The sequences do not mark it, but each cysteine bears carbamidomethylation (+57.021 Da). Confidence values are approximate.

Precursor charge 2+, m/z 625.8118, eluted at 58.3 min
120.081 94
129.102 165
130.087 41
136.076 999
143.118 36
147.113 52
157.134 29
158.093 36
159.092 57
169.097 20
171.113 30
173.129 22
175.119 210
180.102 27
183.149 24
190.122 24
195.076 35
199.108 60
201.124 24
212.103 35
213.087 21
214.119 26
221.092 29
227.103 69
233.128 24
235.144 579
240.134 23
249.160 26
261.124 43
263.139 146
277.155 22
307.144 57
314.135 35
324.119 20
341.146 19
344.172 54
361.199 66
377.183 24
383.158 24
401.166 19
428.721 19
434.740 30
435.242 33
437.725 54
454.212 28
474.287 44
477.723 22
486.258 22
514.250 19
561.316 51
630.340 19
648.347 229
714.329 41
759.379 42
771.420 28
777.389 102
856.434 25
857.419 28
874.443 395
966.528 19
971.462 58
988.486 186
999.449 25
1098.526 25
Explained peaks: imm. Y (136.076), a2 (235.144), y7 (874.443), y5 (648.347), y1 (175.119), y8 (988.486), b2 (263.139), y6 (777.389), int(PE) (227.103), y2 (361.199), int(PE-CO) (199.108), y8-NH3 (971.462), imm. W (159.092), y7(2+) (437.725), y2-NH3 (344.172), y4 (561.316), y3 (474.287), y6-H2O (759.379), y1-NH3 (158.093), int(NP) (212.103), int(PES) (314.135), y7-NH3 (857.419), int(VN) (214.119), y7-H2O (856.434), b3 (377.183), int(SL) (201.124), int(SL-CO) (173.129), int(PESS) (401.166), y7-H2O(2+) (428.721), int(NPE) (341.146), y5-H2O (630.340), int(PESSL) (514.250)
Top candidate: YVNPESSLWR, probability 99%
Calculated monoisotopic mass: 1249.6091 Da
Share of listed intensity explained: 77%
Protein match: ATP-dependent 6-phosphofructokinase (pfk, Q73RM4)
Protein positions: 416-425
Taxon: Treponema denticola

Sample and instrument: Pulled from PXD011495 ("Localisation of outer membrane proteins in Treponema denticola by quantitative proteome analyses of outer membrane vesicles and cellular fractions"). Sampled organism(s): Treponema denticola ATCC 35405. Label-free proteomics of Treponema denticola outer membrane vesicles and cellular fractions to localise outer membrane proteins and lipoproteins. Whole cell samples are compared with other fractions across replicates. Recorded for this sample: strain: ATCC 35405. Protein cleavage by trypsin. Fragmentation by HCD; spectra measured on Q Exactive.